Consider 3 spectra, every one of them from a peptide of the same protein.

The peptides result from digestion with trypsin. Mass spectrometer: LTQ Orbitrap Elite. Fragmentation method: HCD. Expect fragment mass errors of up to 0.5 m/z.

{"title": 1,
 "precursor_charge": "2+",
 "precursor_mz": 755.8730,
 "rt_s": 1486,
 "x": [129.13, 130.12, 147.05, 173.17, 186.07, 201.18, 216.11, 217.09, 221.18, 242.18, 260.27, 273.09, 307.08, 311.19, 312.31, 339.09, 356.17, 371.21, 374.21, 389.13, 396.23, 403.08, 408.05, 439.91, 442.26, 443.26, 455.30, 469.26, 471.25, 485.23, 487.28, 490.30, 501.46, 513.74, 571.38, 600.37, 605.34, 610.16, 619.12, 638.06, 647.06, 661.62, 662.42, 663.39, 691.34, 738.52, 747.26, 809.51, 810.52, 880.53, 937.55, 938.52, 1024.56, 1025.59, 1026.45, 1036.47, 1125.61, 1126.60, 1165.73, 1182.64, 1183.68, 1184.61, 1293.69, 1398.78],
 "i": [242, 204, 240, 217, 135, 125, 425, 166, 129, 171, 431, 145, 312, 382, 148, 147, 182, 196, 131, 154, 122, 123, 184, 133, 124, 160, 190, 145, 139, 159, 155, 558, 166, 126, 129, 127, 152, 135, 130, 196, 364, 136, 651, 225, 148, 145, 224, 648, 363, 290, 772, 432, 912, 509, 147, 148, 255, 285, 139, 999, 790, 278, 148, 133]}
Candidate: ISQGTSGAFGDTELK
Confidence: 99%
Ions assigned: y12 1182.64, y10 1024.56, y12 isotope 1183.68, y9 937.55, y6 662.42, y7 809.51, y4 490.30, y10 isotope 1025.59, y9 isotope 938.52, y2 260.27, b3-H2O 311.19, y13-H2O 2+ 647.06, y7 isotope 810.52, y8 880.53, y11 1125.61, y1-H2O 129.13, y1 147.05, y6 isotope 663.39, a2 173.17, y3-H2O 371.21, y2-H2O 242.18, b5 487.28, y5 605.34, y13-NH3 1293.69, b5-H2O 469.26, b2 201.18

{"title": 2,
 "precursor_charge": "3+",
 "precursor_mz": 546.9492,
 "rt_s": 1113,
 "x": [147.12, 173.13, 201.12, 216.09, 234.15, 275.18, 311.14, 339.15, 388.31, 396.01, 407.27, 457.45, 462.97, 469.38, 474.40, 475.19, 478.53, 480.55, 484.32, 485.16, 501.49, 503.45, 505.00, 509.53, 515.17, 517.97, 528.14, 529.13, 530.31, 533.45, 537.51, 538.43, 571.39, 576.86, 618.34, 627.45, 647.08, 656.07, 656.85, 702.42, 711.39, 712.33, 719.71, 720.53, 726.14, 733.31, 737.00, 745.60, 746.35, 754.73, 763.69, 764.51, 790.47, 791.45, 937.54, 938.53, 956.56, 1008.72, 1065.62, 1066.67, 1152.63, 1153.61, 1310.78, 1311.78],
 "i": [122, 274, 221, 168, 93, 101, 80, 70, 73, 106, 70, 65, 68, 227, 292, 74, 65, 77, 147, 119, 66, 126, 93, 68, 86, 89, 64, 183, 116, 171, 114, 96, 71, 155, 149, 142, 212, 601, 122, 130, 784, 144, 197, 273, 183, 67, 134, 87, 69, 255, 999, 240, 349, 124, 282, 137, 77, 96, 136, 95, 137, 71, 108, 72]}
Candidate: ISQGTSGAFGDTELKK
Confidence: 99%
Ions assigned: y15 2+ 763.69, y13 2+ 656.07, y7 790.47, y8 937.54, a2 173.13, y8 2+ 469.38, b2 201.12, y13-H2O 2+ 647.08, y10 2+ 533.45, y11 2+ 576.86, y5 618.34, y12 2+ 627.45, y11 1152.63, y8 isotope 938.53, y10 1065.62, b8 702.42, y7 isotope 791.45, y1 147.12, y13 1310.78, y7 2+ 396.01, y2 275.18, y10 isotope 1066.67, y9 2+ 505.00, b3-H2O 311.14, y14 3+ 480.55, y3 388.31, y13 isotope 1311.78, y11 isotope 1153.61, y15 3+ 509.53, y6 733.31

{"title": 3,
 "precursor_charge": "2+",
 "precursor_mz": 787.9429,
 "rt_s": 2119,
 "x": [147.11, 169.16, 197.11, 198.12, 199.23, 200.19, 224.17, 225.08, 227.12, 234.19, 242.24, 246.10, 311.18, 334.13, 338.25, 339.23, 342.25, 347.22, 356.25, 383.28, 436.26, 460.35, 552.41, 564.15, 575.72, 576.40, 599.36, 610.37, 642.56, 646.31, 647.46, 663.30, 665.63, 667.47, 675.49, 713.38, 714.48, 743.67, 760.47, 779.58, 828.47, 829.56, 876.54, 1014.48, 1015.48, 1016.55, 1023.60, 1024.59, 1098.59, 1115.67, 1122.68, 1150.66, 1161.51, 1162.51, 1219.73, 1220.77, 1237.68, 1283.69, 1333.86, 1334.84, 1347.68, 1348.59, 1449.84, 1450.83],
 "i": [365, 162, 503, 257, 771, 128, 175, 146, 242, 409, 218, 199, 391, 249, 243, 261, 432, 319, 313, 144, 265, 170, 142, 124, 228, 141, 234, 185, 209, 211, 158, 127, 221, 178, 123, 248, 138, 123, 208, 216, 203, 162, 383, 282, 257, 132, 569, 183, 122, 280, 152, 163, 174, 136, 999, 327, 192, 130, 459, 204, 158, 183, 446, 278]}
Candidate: KINPVFTEGEITVK
Confidence: 99%
Ions assigned: y11 1219.73, y9 1023.60, y12 1333.86, y8 876.54, y1 147.11, y11 isotope 1220.77, y3 347.22, b3 356.25, b10 1115.67, b4-NH3 436.26, b3-NH3 339.23, b3-H2O 338.25, b12 2+ 665.63, b2 242.24, y6 646.31, y12 isotope 1334.84, y2 246.10, y11 2+ 610.37, y9 isotope 1024.59, y12 2+ 667.47, b2-H2O 224.17, y4 460.35, y10 1122.68, b5 552.41, b10-NH3 1098.59

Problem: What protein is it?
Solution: Cellulosome anchoring protein cohesin region (Ccel_0733, B8I7V5, Ruminiclostridium cellulolyticum).

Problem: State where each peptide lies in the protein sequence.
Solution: ISQGTSGAFGDTELK (202-216), ISQGTSGAFGDTELKK (202-217), KINPVFTEGEITVK (217-230).

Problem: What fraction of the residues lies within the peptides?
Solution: They account for 29 of the protein's 230 residues (13%).